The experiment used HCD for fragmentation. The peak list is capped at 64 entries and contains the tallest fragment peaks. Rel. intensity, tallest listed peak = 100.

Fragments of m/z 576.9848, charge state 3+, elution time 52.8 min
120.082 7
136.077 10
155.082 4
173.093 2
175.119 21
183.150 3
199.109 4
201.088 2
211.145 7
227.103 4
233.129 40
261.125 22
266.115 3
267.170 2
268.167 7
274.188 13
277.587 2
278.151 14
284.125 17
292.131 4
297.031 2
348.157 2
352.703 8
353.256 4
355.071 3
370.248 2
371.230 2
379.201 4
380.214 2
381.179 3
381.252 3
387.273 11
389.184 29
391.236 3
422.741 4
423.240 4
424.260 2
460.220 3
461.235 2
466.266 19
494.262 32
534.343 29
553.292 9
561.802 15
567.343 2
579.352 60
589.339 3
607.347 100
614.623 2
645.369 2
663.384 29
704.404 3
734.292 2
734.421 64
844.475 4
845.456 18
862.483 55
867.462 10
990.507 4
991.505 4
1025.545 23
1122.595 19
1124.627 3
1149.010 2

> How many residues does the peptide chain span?
The peptide has 15 residues.

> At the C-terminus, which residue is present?
It is arginine (R).

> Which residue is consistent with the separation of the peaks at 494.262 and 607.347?
The difference is 113.085, which corresponds to leucine or isoleucine (L/I), residue mass 113.084.

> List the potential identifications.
{"PEGPLLPYQAEFLVR": "99%"}

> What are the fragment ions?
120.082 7 immonium F
136.077 10 immonium Y
155.082 4 int GP
173.093 2 int AE-CO
175.119 21 y1
183.150 3 int PL-CO
199.109 4 a2
201.088 2 int AE
211.145 7 int PL
227.103 4 b2
233.129 40 int PY-CO
261.125 22 int PY
266.115 3 b3-H2O
267.170 2 ?
268.167 7 int GPL
274.188 13 y2
277.587 2 ?
278.151 14 ?
284.125 17 b3
292.131 4 int YQ
297.031 2 ?
348.157 2 int AEF
352.703 8 ?
353.256 4 ?
355.071 3 ?
370.248 2 y3-NH3
371.230 2 ?
379.201 4 ?
380.214 2 ?
381.179 3 b4
381.252 3 int GPLL
387.273 11 y3
389.184 29 int PYQ
391.236 3 ?
422.741 4 y7-H2O++
423.240 4 ?
424.260 2 ?
460.220 3 int PYQA
461.235 2 ?
466.266 19 a5
494.262 32 b5
534.343 29 y4
553.292 9 y9-NH3++
561.802 15 y9++
567.343 2 ?
579.352 60 a6
589.339 3 b6-H2O
607.347 100 b6
614.623 2 ?
645.369 2 y5-H2O
663.384 29 y5
704.404 3 b7
734.292 2 ?
734.421 64 y6
844.475 4 y7-H2O
845.456 18 y7-NH3
862.483 55 y7
867.462 10 b8
990.507 4 ?
991.505 4 ?
1025.545 23 y8
1122.595 19 y9
1124.627 3 ?
1149.010 2 ?

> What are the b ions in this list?
b2, b3, b4, b5, b6, b7 and b8.

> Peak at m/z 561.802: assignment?
Peak m/z 561.802 -> y9++: the last 9 residues (PYQAEFLVR), charge 2+.